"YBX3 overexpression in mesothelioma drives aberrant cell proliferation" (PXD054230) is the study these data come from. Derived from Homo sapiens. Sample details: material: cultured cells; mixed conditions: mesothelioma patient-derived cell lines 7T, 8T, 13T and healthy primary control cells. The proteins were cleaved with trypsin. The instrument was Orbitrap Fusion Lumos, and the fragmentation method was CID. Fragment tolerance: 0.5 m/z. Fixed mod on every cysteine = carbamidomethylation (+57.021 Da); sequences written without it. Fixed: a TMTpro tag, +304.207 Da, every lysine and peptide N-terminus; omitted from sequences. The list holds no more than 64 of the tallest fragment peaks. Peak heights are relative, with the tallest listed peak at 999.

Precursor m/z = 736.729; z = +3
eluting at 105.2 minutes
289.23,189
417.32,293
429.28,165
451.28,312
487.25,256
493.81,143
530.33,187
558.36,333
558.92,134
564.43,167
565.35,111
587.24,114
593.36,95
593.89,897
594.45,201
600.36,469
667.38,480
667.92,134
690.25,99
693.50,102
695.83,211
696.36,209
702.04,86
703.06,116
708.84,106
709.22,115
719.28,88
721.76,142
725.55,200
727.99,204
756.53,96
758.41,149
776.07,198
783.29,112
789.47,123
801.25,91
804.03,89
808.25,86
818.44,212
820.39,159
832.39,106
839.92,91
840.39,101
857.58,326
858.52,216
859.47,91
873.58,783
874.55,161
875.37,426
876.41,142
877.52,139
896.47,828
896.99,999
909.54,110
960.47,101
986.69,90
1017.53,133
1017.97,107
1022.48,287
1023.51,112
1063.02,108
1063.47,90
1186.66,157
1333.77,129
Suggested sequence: LQVLVEEAFGCQLQNR
How sure: 99%
Monoisotopic mass: 2207.1693 Da
Species: Homo sapiens
Neutral mass: 2207.165 Da
Peaks accounted for: [(289.23, "y2"), (417.32, "y3"), (530.33, "y4"), (818.44, "y6"), (875.37, "y7"), (1022.48, "y8"), (857.58, "b5"), (986.69, "b6"), (558.36, "b7++"), (1186.66, "b8"), (593.89, "b8++"), (1333.77, "b9"), (667.38, "b9++"), (695.83, "b10++"), (776.07, "b11++"), (839.92, "b12++"), (960.47, "b14++"), (1017.53, "b15++"), (858.52, "b5 isotope"), (876.41, "y7 isotope"), (1023.51, "y8 isotope")]